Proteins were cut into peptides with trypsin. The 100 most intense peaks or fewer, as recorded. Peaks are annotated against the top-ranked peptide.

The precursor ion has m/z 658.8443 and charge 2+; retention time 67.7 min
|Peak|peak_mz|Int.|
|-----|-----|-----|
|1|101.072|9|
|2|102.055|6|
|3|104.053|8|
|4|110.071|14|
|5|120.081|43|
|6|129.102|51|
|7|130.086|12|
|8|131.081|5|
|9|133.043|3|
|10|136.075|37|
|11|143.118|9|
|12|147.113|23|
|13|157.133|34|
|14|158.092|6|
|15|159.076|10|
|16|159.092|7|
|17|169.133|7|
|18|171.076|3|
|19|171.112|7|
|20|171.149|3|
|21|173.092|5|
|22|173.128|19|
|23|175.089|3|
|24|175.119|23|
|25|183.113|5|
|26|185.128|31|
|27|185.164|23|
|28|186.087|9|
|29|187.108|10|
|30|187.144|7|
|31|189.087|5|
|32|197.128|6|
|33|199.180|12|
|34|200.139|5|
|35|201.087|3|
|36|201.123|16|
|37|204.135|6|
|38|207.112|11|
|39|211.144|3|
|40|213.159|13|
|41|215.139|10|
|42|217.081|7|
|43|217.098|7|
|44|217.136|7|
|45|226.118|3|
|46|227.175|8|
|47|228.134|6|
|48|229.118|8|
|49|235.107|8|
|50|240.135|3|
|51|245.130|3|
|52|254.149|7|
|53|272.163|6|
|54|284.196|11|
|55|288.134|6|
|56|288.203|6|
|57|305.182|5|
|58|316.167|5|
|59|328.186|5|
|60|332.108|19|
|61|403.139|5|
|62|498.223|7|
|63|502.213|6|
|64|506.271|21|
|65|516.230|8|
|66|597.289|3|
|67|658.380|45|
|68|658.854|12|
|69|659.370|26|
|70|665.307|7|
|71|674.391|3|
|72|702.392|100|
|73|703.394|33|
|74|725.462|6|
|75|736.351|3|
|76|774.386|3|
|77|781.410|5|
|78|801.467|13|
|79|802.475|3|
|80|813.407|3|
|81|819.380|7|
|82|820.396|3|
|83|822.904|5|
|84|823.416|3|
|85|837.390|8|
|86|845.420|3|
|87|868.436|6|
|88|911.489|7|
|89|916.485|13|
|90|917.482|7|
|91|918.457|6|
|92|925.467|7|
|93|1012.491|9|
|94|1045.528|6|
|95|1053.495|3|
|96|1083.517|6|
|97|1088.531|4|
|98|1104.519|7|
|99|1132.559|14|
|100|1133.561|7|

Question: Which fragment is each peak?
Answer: 102.055 is imm(E), 136.075 is imm(Y), 157.133 is a2, 158.092 is y1-NH3, 175.119 is y1, 185.128 is b2, 254.149 is b3-H2O, 272.163 is b3, 332.108 is internal SED, 498.223 is b5-H2O, 506.271 is y4, 516.230 is b5, 597.289 is b6-H2O, 702.392 is y6, 703.394 is y6 isotope, 801.467 is y7, 802.475 is y7 isotope, 916.485 is y8, 917.482 is y8 isotope, 1045.528 is y9, 1132.559 is y10, 1133.561 is y10 isotope

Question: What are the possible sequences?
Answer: LASEDVPVPYAR 99%